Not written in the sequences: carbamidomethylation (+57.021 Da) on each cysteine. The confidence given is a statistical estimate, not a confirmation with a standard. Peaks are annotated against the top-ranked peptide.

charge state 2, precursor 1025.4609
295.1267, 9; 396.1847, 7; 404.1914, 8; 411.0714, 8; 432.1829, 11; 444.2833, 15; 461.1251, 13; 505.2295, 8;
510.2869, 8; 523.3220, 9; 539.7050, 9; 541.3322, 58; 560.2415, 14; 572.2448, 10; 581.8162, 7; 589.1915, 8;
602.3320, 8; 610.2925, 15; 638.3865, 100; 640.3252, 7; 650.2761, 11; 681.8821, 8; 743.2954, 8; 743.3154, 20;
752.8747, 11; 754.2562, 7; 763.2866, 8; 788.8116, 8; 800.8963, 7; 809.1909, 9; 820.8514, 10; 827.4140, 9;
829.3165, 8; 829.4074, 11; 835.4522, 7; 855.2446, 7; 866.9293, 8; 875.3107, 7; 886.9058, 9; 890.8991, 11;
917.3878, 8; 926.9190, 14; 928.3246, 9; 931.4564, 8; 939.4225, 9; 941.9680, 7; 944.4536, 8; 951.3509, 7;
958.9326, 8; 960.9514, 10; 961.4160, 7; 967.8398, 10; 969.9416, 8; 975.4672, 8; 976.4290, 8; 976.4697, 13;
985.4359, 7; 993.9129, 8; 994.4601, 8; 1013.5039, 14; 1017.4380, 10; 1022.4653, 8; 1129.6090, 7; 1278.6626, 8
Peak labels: 444.2833 is y4+; 541.3322 is y5+ +P; 638.3865 is y6+ +P; 1013.5039 is y9+ +NM[Oxidation]N; 432.1829 is b4+; 560.2415 is b5+ +Q; 523.3220 is y5-H2O+; 1278.6626 is y12-H3PO4+; 610.2925 is b6-CH4SO+; 743.3154 is b7-H3PO4+; 939.4225 is b9-H3PO4+; 404.1914 is a4+; 976.4697 is p-H3PO4++; 572.2448 is int PVNM[Oxidation]N
Peptide call: M[Oxidation]GNLQNS[Phospho]PVNM[Oxidation]NPPPLSK
Confidence: good, 90%
Mods: oxidation on M1, phosphorylation on S7 and oxidation on M11
Calculated monoisotopic mass: 2048.9061 Da
Precursor mass error: +0.6 ppm
Matched intensity: 42%
Organism: Homo sapiens
Order not fixed by the main ion series: M1-L4, N6-V9, N10-N12, P15-K18

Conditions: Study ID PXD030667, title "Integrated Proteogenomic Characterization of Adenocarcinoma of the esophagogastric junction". Species of origin: Homo sapiens. The peptides result from digestion with trypsin. Acquired on autoflex.